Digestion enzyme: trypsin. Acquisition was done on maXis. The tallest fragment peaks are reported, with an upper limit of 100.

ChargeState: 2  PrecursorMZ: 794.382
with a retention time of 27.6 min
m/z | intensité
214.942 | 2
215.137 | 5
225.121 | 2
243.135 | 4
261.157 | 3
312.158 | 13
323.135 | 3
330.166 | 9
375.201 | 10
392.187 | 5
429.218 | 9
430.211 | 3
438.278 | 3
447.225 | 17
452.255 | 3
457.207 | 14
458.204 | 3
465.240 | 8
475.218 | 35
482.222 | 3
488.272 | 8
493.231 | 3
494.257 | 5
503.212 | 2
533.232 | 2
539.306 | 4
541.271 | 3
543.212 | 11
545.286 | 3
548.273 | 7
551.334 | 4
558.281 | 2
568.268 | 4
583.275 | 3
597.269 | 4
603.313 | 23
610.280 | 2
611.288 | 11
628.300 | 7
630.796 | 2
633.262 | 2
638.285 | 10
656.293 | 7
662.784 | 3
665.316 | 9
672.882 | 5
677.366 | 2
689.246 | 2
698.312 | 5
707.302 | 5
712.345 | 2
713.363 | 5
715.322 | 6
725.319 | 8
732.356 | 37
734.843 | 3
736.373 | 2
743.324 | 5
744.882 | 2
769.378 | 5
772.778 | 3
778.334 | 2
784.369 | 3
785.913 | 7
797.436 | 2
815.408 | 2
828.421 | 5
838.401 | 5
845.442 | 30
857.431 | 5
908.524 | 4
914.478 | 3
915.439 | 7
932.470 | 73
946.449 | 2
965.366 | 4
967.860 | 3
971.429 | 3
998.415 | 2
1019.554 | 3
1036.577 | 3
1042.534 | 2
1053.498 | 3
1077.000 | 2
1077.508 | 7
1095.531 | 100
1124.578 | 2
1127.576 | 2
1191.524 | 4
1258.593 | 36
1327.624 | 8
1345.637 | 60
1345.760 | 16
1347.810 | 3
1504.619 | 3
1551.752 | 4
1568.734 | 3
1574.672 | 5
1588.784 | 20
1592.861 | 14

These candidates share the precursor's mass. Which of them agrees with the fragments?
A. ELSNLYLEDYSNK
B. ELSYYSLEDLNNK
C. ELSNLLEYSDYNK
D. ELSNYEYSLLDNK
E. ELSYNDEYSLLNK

ELSYYSLEDLNNK, choice B.

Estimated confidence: 0.99
Matched peaks: y2+ = 261.157, y3+ = 375.201, y5+ = 603.313, y6+ = 732.356, y7+ = 845.442, y8+ = 932.470, y9+ = 1095.531, y9++ = 548.273, y10+ = 1258.593, y11+ = 1345.637, b2+ = 243.135, b3+ = 330.166, b4+ = 493.231, b5+ = 656.293, b6+ = 743.324, b11+ = 1327.624, y6-NH3+ = 715.322, y7-NH3+ = 828.421, y8-NH3+ = 915.439, b2-H2O+ = 225.121, b3-H2O+ = 312.158, b4-H2O+ = 475.218, b5-H2O+ = 638.285, b6-H2O+ = 725.319, b7-H2O+ = 838.401, a2+ = 215.137, a4+ = 465.240, a5+ = 628.300, int(DLNN) = 457.207